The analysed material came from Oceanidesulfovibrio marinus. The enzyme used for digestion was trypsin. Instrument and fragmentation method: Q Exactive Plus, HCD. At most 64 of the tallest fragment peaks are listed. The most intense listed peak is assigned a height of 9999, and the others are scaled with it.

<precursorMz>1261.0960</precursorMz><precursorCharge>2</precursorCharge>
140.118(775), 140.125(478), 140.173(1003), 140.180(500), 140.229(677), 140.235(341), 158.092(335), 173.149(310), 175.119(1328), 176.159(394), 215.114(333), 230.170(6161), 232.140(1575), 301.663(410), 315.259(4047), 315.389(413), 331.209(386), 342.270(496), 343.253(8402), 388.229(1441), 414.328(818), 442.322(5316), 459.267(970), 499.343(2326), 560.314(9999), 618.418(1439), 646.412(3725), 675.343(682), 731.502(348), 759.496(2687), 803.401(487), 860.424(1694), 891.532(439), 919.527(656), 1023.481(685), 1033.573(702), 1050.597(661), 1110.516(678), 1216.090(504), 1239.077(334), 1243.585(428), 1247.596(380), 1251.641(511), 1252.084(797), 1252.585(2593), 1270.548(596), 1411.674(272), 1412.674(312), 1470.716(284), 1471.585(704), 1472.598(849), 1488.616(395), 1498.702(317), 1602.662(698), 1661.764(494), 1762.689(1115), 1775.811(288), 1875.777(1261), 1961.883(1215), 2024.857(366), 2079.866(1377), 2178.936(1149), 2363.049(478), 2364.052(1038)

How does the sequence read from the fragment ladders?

With a charge of 2+, the precursor at m/z 1261.0960 amounts to 2520.177 Da as a neutral molecule.

y series read C-terminus first; origin at water plus a proton (19.018):
y1 175.119: +156.101 = R
y2 232.140: +57.021 = G
y3 331.209: +99.069 = V
y4 388.229: +57.020 = G
y5 459.267: +71.038 = A
y6 560.314: +101.047 = T
y7 675.343: +115.029 = D
y 803.401: +128.058 = a mass that would fit Q, or A + G
y 860.424: +57.023 = G
y 1023.481: +163.057 = Y
y 1110.516: +87.035 = S
y 1270.548: +160.032 = C(+57.02)
y 1488.616: +218.068 = a mass that would fit A + M(+15.99), or M + S
y 1602.662: +114.046 = N
y 1762.689: +160.027 = C(+57.02)
y 1875.777: +113.088 = L/I
y 2079.866: +204.089 = a mass that would fit F + G
y 2178.936: +99.070 = V
Intact peptide (MH+) less the final y ion: 342.25 = L/I with the terminal +229.16

From a start of one proton (1.007), the b ions read from the N-terminal end:
b1 343.253: +342.246 = L/I with the terminal +229.16
b2 442.322: +99.069 = V
b3 499.343: +57.021 = G
b4 646.412: +147.069 = F
b5 759.496: +113.084 = L/I
b6 919.527: +160.031 = C(+57.02)
b7 1033.573: +114.046 = N
b 1251.641: +218.068 = a mass that would fit A + M(+15.99), or M + S
b 1411.674: +160.033 = C(+57.02)
b 1498.702: +87.028 = S
b 1661.764: +163.062 = Y
b 1775.811: +114.047 = perhaps N, or G + G
b 1961.883: +186.072 = a mass that would fit W, or A + D, or E + G

The complement of y 803.401 lies 57.02 from b 1775.811: G
The complement of y 675.343 lies 71.04 from b 1775.811: A

Putting the steps together: [+229.1629]-LVGFLC[+57.0215]N[218.068 Da]C[+57.0215]SYGGADTAGVGR. This is not a full sequence. Leu and Ile weigh the same, so both are written L.

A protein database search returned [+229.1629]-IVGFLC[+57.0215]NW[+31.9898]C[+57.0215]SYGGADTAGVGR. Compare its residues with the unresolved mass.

The gap of 218.068 is W[+31.9898], calculated 218.069.
Whole peptide: calculated 2520.173 Da, measured 2520.177.

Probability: 0.90
Identified fragments: y1-NH3 = 158.092; y1 = 175.119; y2-NH3 = 215.114; whole tag = 230.170; y2 = 232.140; a1 = 315.259; y3 = 331.209; b1 = 343.253; y4 = 388.229; a2 = 414.328; b2 = 442.322; y5 = 459.267; b3 = 499.343; y6 = 560.314; a4 = 618.418; b4 = 646.412; y7 = 675.343; a5 = 731.502; b5 = 759.496; y9 = 803.401; y10 = 860.424; a6 = 891.532; b6 = 919.527; y11 = 1023.481; b7 = 1033.573; y12 = 1110.516; b8 = 1251.641; p-H2O++ = 1252.084; p-NH3++ = 1252.585; y13 = 1270.548; b9 = 1411.674; b9 isotope = 1412.674; a10 = 1470.716; y14-NH3 = 1471.585; y14-NH3 isotope = 1472.598; y14 = 1488.616; b10 = 1498.702; y15 = 1602.662; b11 = 1661.764; y16 = 1762.689; b13 = 1775.811; y17 = 1875.777; b15 = 1961.883; y19 = 2079.866; y20 = 2178.936